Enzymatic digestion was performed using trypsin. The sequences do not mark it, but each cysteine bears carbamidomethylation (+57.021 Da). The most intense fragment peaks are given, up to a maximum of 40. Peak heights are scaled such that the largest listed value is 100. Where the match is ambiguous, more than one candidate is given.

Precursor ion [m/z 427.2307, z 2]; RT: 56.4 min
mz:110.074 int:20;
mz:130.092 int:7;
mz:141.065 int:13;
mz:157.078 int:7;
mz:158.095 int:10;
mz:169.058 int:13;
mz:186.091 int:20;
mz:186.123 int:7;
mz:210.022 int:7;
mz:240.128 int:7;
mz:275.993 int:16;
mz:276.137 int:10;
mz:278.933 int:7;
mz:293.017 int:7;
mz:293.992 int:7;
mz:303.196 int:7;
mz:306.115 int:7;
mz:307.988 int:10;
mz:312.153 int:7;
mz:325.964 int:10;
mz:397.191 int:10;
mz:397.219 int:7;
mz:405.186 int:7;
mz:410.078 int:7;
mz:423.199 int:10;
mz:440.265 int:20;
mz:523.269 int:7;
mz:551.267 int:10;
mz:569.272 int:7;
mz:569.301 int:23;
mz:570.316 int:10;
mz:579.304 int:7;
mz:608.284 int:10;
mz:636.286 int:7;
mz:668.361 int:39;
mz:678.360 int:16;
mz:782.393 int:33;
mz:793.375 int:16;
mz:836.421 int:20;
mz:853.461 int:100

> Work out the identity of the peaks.
303.196: y3 +GVK | 440.265: y4 +H | 569.301: y5 +E | 668.361: y6 +V | 782.393: y7 +N | 186.091: b2 +AN | 551.267: b5 +VEH | 276.137: b5++ | 608.284: b6 +G | 130.092: y1-NH3 | 169.058: b2-NH3 | 158.095: a2 | 523.269: a5 | 853.461: parent | 423.199: internal VEHG | 110.074: imm. H

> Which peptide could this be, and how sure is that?
* ANVEHGVK, 99%

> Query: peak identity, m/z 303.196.
mz=303.196; ion=y3; description=the last 3 residues (GVK), charge 1+

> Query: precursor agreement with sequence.
The mass error is +1.7 ppm, as the calculated m/z is 427.2300.